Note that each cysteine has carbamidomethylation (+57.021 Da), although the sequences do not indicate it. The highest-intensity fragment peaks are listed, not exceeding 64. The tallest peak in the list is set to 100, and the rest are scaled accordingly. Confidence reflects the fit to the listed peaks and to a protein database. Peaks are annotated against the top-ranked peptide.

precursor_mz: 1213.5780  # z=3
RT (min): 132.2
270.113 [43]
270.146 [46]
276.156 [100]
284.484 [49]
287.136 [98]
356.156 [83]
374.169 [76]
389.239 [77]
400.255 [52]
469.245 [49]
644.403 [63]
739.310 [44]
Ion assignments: y2 = 276.156 | y3 = 389.239 | y6 = 644.403 | b3 = 287.136 | b4 = 374.169 | b4-H2O = 356.156 | b5-H2O = 469.245 | internal TKAV = 400.255
Possible sequences:
- AQSSLDSMSTNEEAAAETKAVEERCEAVAALLEK	60%
- anything else	40%
Measured neutral mass: 3637.712 Da

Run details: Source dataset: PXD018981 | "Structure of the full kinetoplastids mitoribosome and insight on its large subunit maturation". The study covers Leishmania tarentolae and Trypanosoma cruzi cruzi. Digestion was done with trypsin. Analysis was carried out on Q Exactive.